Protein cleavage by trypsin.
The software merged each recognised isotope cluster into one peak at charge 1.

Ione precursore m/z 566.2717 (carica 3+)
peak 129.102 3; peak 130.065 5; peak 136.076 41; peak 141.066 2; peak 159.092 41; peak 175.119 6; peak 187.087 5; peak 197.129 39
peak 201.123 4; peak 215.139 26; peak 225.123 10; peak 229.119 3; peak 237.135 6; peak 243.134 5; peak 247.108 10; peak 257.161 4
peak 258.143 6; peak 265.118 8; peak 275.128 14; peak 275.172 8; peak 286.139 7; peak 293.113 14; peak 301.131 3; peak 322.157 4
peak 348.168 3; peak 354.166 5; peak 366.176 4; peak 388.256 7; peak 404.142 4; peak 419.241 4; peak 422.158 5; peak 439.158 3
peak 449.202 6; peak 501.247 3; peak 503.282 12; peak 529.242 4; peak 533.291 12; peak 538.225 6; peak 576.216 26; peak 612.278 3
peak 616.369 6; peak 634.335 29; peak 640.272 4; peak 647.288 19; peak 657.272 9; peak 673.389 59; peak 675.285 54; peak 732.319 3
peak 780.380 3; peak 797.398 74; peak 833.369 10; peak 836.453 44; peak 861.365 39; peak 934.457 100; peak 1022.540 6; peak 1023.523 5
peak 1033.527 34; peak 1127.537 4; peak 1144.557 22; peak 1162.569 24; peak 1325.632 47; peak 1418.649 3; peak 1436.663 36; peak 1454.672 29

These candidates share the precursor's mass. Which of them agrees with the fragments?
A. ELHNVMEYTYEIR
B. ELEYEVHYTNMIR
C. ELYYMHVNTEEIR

Choice B (ELEYEVHYTNMIR). Matched b and y ions: 3 for A, 11 for B and 3 for C.

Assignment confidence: 0.99
Annotated peaks:
136.076  imm Y
175.119  y1
201.123  int(EV-28)
215.139  a2
225.123  b2-18
229.119  int(EV)
237.135  int(VH)
243.134  b2
247.108  int(YT-18)
265.118  int(YT)
293.113  int(EY)
301.131  int(HY)
348.168  int(EVH-18)
354.166  b3-18
366.176  int(EVH)
419.241  y3
422.158  int(EYE)
501.247  int(VHYT)
529.242  int(YEVH)
533.291  y4
634.335  y5
797.398  y6
934.457  y7
1033.527  y8
1144.557  y9-18
1162.569  y9
1325.632  y10
1436.663  y11-18
1454.672  y11